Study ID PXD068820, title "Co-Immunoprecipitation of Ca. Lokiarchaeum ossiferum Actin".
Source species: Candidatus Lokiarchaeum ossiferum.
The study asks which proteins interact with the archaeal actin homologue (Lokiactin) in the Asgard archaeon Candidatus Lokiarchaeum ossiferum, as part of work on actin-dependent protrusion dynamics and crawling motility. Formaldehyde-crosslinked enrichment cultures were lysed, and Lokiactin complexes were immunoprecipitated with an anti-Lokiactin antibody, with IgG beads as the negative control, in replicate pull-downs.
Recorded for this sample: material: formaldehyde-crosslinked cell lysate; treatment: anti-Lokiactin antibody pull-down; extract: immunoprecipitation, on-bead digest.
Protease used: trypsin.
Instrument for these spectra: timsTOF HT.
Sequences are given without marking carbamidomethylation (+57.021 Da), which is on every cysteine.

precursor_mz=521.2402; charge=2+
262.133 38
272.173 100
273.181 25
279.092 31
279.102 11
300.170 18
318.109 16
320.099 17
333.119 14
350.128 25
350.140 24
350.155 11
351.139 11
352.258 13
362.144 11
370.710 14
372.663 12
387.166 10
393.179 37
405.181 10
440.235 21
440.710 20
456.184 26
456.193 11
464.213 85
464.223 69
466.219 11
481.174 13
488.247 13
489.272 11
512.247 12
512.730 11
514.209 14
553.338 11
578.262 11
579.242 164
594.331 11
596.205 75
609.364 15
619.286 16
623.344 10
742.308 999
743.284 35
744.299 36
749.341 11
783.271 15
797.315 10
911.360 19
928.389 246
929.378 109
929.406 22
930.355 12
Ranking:
1. LWYDAMDK (high)
Modified residues: none
Chemical formula: C48H68N10O14S
Error: +2.0 ppm
Intensity explained: 67%
Cleavages seen: 5 of 7
From protein: Transcription regulator TrmB N-terminal domain-containing protein (NEF87_001274, A0ABY6HQY6)
Residues: 645-652
Protein's organism: Candidatus Lokiarchaeum
Observed mass: 1040.466 Da
Assigned peaks:
262.133 38 ?
272.173 100 a2
273.181 25 ?
279.092 31 ?
279.102 11 ?
300.170 18 b2
318.109 16 int(DAM)
320.099 17 ?
333.119 14 ?
350.128 25 ?
350.140 24 ?
350.155 11 ?
351.139 11 ?
352.258 13 ?
362.144 11 ?
370.710 14 ?
372.663 12 ?
387.166 10 ?
393.179 37 y3
405.181 10 ?
440.235 21 ?
440.710 20 ?
456.184 26 y7-17(2+)
456.193 11 ?
464.213 85 y4
464.223 69 ?
466.219 11 ?
481.174 13 int(YDAM)
488.247 13 ?
489.272 11 ?
512.247 12 ?
512.730 11 parent-17(2+)
514.209 14 ?
553.338 11 ?
578.262 11 b4
579.242 164 y5
594.331 11 ?
596.205 75 ?
609.364 15 ?
619.286 16 ?
623.344 10 ?
742.308 999 y6
743.284 35 ?
744.299 36 ?
749.341 11 ?
783.271 15 ?
797.315 10 ?
911.360 19 y7-17
928.389 246 y7
929.378 109 ?
929.406 22 ?
930.355 12 ?